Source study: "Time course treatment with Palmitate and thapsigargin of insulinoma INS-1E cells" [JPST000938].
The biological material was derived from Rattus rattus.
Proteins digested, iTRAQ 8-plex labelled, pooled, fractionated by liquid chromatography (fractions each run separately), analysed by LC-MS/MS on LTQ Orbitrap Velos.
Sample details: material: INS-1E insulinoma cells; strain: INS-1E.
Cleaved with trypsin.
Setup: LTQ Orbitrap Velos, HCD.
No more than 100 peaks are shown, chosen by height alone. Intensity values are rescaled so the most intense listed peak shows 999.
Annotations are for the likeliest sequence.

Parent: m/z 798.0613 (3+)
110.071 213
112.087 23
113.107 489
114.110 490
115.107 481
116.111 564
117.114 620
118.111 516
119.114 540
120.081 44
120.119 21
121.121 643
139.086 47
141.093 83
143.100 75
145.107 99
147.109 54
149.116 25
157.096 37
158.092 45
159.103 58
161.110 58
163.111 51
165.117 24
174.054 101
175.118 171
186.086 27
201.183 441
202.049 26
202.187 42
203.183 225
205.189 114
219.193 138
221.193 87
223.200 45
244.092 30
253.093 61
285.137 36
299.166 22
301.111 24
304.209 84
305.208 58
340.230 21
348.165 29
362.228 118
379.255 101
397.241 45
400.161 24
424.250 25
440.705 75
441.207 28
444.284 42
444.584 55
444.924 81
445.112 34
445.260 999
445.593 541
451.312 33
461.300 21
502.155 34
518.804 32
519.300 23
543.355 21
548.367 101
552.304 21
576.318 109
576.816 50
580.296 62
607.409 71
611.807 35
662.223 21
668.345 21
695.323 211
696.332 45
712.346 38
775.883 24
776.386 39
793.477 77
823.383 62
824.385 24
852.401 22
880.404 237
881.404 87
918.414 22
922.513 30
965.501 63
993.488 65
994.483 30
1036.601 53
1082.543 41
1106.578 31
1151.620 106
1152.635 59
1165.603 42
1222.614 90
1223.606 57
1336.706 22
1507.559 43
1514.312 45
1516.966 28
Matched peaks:
- y_1, 175.118
- y_2, 607.409
- y_2(2+), 304.209
- y_4, 793.477
- y_4(2+), 397.241
- y_5, 922.513
- y_6, 1082.543
- b_1, 362.228
- b_2, 580.296
- b_3, 695.323
- b_4, 823.383
- b_5, 880.404
- b_6, 993.488
- b_7, 1106.578
- y_1-NH3, 158.092
- y_8-CH4SO, 1222.614
- y_11-H2O(2+), 776.386
- a_2, 552.304
- a_5, 852.401
- a_6, 965.501
- int(QGL), 299.166
- int(DQG), 301.111
- R-NH3 immonium, 112.087
- whole tag, 305.208
- reporter, 113.107
- reporter, 114.110
- reporter, 115.107
- reporter, 116.111
- reporter, 117.114
- reporter, 118.111
- reporter, 119.114
- reporter, 120.119
- reporter, 121.121
- b_3+i, 696.332
- b_4+i, 824.385
- b_5+i, 881.404
- b_6+i, 994.483
- y_8-CH4SO+i, 1223.606
Proposed sequence: (itraq8)-GW(diox)DQGLLGM(ox)C(cam)EGEK(itraq8)R 0.90
Molecular formula: C86[13C]14H162N28[15N]2O33S2
Theoretical neutral mass: 2391.1772 Da
Precursor error: -6.3 ppm
Cleavages seen: 12 of 14
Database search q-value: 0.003
Measured neutral mass: 2391.162 Da
Order not fixed by the main ion series: G8-M9, G12-E13